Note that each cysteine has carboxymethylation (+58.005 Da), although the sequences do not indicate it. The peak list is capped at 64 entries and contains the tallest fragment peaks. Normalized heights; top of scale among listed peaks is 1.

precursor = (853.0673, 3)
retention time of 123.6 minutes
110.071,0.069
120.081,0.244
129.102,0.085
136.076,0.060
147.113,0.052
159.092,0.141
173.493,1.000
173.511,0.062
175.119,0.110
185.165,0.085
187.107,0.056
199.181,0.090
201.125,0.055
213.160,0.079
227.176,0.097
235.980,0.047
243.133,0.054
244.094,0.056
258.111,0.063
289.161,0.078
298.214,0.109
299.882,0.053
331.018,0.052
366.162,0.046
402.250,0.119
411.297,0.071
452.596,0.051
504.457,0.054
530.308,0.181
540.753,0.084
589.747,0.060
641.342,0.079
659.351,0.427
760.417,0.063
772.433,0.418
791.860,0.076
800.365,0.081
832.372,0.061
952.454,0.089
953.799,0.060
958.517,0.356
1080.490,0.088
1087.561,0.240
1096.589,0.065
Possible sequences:
- IVVHCNNNQDFQEWLEQLNR, almost certain
Calculated monoisotopic mass: 2556.1816 Da
Explained intensity: 58%
Bond coverage: 11 of 19
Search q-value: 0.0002
Species: Homo sapiens
Stretches of unproven order: I1-V2, V3-N8, D10-Q12
Peaks accounted for: [(659.351, "y5"), (772.433, "y6"), (958.517, "y7"), (120.081, "immonium F"), (1087.561, "y8"), (530.308, "y4"), (159.092, "immonium W"), (402.250, "y3"), (175.119, "y1"), (952.454, "b8"), (1080.490, "b9"), (185.165, "a2"), (540.753, "b9^2+"), (800.365, "b13^2+"), (213.160, "b2"), (641.342, "y5-H2O"), (289.161, "y2"), (110.071, "immonium H"), (258.111, "QE internal"), (589.747, "b10-NH3^2+"), (244.094, "QD internal"), (243.133, "LE internal")]

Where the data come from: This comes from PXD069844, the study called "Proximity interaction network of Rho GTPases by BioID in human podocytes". Organism of origin: Homo sapiens. Sample details: material: immortalized podocytes, streptavidin pulldown; treatment: BioID bait Rac1; genotype: nucleotide-free mutant. The peptides come from proteins digested with trypsin. Instrument = Orbitrap Fusion.